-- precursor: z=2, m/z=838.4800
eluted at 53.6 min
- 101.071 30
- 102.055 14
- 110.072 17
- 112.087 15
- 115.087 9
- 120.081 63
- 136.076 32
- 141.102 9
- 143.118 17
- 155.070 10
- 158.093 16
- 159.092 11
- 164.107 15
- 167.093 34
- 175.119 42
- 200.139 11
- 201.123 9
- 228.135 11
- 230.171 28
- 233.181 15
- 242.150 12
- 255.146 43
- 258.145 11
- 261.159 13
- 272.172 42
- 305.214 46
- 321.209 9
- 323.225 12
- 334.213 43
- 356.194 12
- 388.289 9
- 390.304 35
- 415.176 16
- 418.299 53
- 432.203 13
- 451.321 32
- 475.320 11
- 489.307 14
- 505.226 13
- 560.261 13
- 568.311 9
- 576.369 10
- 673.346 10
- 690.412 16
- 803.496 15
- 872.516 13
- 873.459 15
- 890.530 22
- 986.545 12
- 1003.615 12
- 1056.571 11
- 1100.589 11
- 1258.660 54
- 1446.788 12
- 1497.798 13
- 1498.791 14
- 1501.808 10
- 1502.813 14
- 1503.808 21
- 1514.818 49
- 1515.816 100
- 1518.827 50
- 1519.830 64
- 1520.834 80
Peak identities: 175.119 -> y1 +R, 272.172 -> y2 +P, 432.203 -> y3 +C[Carbamidomethyl], 560.261 -> y4 +Q, 673.346 -> y5 +I, 873.459 -> y7 +SL, 986.545 -> y8 +L, 1100.589 -> y9 +N, 1258.660 -> y11 +GT, 418.299 -> b1 +[TMTpro]-I, 475.320 -> b2 +G, 576.369 -> b3 +T, 690.412 -> b4 +N, 803.496 -> b5 +L, 890.530 -> b6 +S, 1003.615 -> b7 +L, 158.093 -> y1-NH3, 255.146 -> y2-NH3, 415.176 -> y3-NH3, 872.516 -> b6-H2O, 390.304 -> a1, 101.071 -> imm Q, 112.087 -> imm R-NH3, 305.214 -> cleaved tag
Sequences that fit:
- [TMTpro]-IGTNLSLIQC[Carbamidomethyl]PR (99%)
Formula: C66[13C]7H127N19[15N]2O21S
Theoretical neutral mass: 1674.9412 Da
Error: +2.6 ppm
Intensity explained: 38%
Cleavages seen: 11 of 11
Neutral mass: 1674.945 Da
Order taken from the database: none

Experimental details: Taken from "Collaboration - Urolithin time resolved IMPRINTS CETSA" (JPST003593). Organism: Homo sapiens. Experimental condition: strain: HEK293; material: cells; fraction: 18. Digest: trypsin. MS2 spectra: HCD, acquired on Q Exactive.